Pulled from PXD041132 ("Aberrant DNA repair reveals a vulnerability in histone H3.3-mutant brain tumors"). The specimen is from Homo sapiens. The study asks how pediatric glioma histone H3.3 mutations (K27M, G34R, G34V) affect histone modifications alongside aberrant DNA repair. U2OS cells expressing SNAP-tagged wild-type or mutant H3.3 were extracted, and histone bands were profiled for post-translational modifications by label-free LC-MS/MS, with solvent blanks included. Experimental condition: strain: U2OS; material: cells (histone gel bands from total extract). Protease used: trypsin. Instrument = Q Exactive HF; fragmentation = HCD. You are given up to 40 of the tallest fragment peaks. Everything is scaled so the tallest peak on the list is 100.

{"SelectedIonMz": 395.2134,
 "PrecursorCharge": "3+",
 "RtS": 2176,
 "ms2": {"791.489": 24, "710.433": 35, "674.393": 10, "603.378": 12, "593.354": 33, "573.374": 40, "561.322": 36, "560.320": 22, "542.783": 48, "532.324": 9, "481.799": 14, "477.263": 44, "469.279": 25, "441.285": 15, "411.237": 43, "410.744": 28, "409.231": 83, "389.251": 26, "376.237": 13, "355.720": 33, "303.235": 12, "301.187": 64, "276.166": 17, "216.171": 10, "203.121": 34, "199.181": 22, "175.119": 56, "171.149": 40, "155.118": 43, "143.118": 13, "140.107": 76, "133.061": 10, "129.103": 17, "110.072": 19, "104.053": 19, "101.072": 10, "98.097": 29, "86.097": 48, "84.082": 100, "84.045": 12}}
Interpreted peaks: {"y1": 175.119, "y2": 276.166, "y3": 389.251, "y4": 573.374, "y5": 710.433, "y5^2": 355.720, "y7^2": 477.263, "y8^2": 542.783, "y6-H2O^2": 410.744, "y6-NH3^2": 411.237, "a2": 203.121, "immonium Q-NH3": 84.045, "immonium L/I": 86.097, "immonium Q": 101.072, "immonium M": 104.053, "immonium H": 110.072}
Top hit: VMDQHK(+56.03)LTR (high)
Formula: C50H86N16O15S; Source protein: Ezrin (EZR, P15311); Location: 157-165